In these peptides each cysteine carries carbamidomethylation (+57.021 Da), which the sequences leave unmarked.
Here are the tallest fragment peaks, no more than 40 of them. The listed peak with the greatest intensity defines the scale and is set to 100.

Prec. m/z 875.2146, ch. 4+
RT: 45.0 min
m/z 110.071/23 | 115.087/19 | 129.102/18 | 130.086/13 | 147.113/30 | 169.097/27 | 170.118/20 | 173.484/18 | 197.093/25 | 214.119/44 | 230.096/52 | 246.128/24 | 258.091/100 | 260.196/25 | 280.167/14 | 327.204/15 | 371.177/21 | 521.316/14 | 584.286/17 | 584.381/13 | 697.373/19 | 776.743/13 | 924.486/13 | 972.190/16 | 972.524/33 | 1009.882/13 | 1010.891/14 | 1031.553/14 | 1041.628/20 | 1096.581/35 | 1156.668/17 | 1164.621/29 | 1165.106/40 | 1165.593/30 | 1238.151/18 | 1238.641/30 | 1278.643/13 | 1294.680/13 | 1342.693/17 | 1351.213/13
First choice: VNPCIGGVILFHETLYQK[+86.0368]ADDGRPFPQVIK
Estimated confidence: 0.70
Neutral mass: 3496.829 Da
Annotated peaks: y1 147.11, y2 260.20, y5 584.38, y9 1041.63, y9++ 521.32, y10 1156.67, y12 1342.69, y15++ 924.49, y17++ 1031.55, y19++ 1164.62, y19+++ 776.74, y20++ 1238.15, y21++ 1294.68, y22++ 1351.21, y25+++ 972.19, y26+++ 1009.88, b2 214.12, b5 584.29, y1-H2O 129.10, y1-NH3 130.09, y16-NH3++ 972.52, b2-NH3 197.09, internal-PC-CO 230.10, internal-PC 258.09, internal-IGGV 327.20, internal-PCI 371.18, immonium H 110.07

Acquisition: The sample material stems from Mus musculus. Proteins were proteolysed with trypsin. Measured on Q Exactive Plus (HCD).